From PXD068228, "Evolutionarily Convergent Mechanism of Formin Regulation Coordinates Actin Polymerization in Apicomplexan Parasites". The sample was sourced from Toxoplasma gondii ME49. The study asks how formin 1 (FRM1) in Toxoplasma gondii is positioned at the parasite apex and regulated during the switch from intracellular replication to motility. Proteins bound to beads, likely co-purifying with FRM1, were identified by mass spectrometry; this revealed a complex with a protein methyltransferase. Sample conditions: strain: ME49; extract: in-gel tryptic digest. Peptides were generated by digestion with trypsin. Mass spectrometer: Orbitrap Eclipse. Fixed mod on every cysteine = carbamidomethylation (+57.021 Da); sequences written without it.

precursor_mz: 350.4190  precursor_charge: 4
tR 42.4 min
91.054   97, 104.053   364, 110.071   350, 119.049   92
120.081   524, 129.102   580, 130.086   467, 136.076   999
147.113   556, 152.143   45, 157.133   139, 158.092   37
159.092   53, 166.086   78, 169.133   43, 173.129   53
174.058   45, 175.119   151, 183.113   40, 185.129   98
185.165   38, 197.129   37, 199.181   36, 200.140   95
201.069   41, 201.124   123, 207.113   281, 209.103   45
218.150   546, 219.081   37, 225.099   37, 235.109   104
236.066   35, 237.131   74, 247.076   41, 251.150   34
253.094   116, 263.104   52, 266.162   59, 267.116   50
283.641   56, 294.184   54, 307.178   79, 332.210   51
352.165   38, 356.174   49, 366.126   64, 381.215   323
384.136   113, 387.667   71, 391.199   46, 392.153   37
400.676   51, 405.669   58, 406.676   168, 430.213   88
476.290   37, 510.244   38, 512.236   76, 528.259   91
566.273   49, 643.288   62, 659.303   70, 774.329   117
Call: MDHKFDLMYAK, 99%
Modifications: none
Molecular formula: C63H95N15O17S2
Theoretical neutral mass: 1397.6472 Da
Share of listed intensity explained: 73%
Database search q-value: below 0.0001
Protein's organism: Toxoplasma gondii
Order not shown by the fragments: M1-D2, L7-M8
Fragment annotation: 136.076 imm(Y) | 129.102 y1-H2O | 147.113 y1 | 218.150 y2 | 120.081 imm(F) | 130.086 y1-NH3 | 104.053 imm(M) | 110.071 imm(H) | 381.215 y3 | 207.113 internal YA-CO | 201.124 y2-NH3 | 774.329 b6 | 253.094 internal DH | 384.136 b3 | 235.109 internal YA | 200.140 y2-H2O | 528.259 internal DHKF | 512.236 b4 | 387.667 b6++ | 659.303 b5 | 366.126 b3-H2O | 266.162 internal HK | 263.104 internal FD | 391.199 internal KFD | 247.076 b2 | 219.081 a2 | 225.099 internal DH-CO